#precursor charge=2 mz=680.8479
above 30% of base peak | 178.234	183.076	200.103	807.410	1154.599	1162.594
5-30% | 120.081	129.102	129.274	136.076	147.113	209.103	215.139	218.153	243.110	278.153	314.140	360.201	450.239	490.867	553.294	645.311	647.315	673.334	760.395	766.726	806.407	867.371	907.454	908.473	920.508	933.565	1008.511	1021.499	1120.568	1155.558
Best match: AQNQINELTAMK
P(correct): 99%
Alternatives: none
PTMs: none
Formula: C56H97N17O20S
Monoisotopic mass: 1359.6816 Da
Bond coverage: 5 of 11
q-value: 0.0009
Source protein: Nucleoprotein TPR (LOC113495827, A0A7E5VQQ7)
Location: 1115-1126
Precursor neutral mass: 1359.681 Da
Stretches of unproven order: A1-Q2, N3-I5, N6-L8, T9-A10
Assigned peaks: 147.113 y_1, 278.153 y_2, 450.239 y_4, 806.407 y_7, 200.103 b_2, 129.102 y_1-H2O, 183.076 b_2-NH3

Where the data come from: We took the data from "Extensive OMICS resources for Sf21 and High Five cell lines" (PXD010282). Species listed for the study: Spodoptera frugiperda and Trichoplusia ni. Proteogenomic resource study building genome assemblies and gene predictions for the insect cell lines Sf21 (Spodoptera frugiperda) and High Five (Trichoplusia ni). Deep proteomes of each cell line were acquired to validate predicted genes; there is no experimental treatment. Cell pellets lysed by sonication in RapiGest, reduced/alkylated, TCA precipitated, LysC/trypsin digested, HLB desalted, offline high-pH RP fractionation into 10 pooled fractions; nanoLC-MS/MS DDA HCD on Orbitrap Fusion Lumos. Sample conditions: strain: High Five; material: cells; extract: tryptic peptides, high pH reversed-phase prefractionated; method: MaxQuant Andromeda peak list, HCD FTMS. Digestion protease: trypsin. Charge deconvolution was applied to those fragments whose charge was readable.